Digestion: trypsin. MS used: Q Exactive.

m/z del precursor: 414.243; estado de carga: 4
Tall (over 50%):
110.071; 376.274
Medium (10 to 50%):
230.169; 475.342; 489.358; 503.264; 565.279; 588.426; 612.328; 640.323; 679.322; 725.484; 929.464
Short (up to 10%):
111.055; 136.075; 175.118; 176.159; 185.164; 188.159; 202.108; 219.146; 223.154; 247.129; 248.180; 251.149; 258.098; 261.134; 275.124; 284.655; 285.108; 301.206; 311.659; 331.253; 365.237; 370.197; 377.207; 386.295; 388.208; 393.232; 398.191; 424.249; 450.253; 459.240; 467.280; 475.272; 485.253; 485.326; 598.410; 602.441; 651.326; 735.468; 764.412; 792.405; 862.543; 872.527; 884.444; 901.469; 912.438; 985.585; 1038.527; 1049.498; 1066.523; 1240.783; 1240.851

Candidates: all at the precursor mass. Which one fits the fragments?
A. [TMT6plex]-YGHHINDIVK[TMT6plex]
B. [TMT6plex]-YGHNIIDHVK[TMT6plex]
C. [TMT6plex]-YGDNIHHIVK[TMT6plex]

Best fit: C
Matched b and y ion counts: 6 for A, 4 for B and 12 for C.

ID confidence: 99%
Identified fragments:
- 110.07: imm H
- 376.27: y1
- 475.34: y2
- 565.28: b3
- 230.17: tag ion
- 679.32: b4
- 929.46: b6
- 588.43: y3
- 725.48: y4
- 450.25: b2
- 792.41: b5
- 275.12: internal-HH
- 393.23: b1
- 223.15: internal-IH-CO
- 251.15: internal-IH
- 862.54: y5
- 1066.52: b7
- 912.44: b6-NH3
- 764.41: a5
- 365.24: a1
- 247.13: internal-HH-CO
- 1038.53: a7
- 388.21: internal-IHH
- 136.08: imm Y
- 901.47: a6
- 1049.50: b7-NH3
- 651.33: a4